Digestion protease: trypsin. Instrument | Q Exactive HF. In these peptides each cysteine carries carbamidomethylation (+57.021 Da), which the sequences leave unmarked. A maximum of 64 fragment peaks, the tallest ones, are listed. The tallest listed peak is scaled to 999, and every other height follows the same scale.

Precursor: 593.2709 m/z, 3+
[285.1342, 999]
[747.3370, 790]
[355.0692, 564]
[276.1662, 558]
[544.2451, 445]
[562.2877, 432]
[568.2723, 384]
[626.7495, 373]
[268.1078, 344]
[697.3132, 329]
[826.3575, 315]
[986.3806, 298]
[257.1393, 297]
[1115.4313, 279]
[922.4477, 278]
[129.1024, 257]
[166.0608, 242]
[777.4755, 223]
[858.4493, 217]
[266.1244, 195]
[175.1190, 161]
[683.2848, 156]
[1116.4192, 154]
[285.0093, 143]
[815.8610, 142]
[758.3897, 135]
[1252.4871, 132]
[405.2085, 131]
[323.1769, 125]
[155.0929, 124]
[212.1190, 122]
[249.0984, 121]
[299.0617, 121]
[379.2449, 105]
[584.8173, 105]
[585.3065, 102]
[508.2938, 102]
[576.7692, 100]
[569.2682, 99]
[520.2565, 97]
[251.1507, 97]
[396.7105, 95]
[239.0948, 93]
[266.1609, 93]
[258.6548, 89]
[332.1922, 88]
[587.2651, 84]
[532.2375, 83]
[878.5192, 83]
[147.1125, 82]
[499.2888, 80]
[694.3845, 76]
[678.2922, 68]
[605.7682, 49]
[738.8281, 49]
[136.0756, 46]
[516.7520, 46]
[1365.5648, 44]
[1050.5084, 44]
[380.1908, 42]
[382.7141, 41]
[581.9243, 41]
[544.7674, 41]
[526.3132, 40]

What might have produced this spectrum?
FHKIHECEEYETR 99%

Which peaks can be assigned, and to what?
285.1342 = b2, 747.3370 = y11++, 276.1662 = y2, 544.2451 = y12+++, 568.2723 = y4, 626.7495 = y9++, 697.3132 = y5, 826.3575 = y6, 986.3806 = y7, 257.1393 = a2, 1115.4313 = y8, 175.1190 = y1, 683.2848 = y10++, 815.8610 = y12++, 1252.4871 = y9, 405.2085 = y3, 379.2449 = int HKI, 251.1507 = int IH, 396.7105 = b6++, 266.1609 = int HK, 332.1922 = b5++, 587.2651 = precursor-H2O+++, 532.2375 = b8-H2O++, 678.2922 = b10-H2O++, 605.7682 = b9++, 738.8281 = y11-NH3++, 136.0756 = Y immonium, 1365.5648 = y10, 380.1908 = int IHE, 526.3132 = b4